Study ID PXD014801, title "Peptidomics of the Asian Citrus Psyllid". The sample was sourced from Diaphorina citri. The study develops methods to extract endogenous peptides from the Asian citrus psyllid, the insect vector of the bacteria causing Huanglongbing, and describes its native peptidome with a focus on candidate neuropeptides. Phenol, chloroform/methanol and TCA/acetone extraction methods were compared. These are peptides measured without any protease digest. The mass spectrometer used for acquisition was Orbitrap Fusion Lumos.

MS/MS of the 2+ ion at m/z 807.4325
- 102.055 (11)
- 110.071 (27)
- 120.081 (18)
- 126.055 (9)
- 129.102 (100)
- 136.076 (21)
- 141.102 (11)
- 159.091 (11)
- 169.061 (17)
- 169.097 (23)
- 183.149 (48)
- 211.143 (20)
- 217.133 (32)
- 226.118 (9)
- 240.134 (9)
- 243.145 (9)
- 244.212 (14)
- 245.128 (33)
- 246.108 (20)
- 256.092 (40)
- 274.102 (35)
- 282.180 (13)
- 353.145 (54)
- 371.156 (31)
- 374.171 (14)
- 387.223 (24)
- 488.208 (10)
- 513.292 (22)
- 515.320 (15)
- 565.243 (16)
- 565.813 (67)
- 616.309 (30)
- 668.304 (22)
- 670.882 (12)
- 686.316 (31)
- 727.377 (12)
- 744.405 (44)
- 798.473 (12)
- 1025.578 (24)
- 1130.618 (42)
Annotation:
102.06 a1
120.08 immonium F
169.06 b2-H2O
246.11 a3
256.09 b3-H2O
274.10 b3
282.18 internal PAL
353.15 b4-H2O
371.16 b4
374.17 internal PFE
387.22 y4
515.32 y5
565.81 y10^2
616.31 internal PFENK
670.88 y12^2
744.41 internal PFENKK
1130.62 y10
Proposed sequence: (+42.01)-SGSPLPFENKKPALS 0.90
Modified residues: acetylation on the N-terminus; Molecular formula: C73H116N18O23; Theoretical neutral mass: 1612.8461 Da; Precursor error: +2.7 ppm; Matched intensity: 48%; Bonds covered: 5 of 14; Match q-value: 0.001; Neutral mass: 1612.850 Da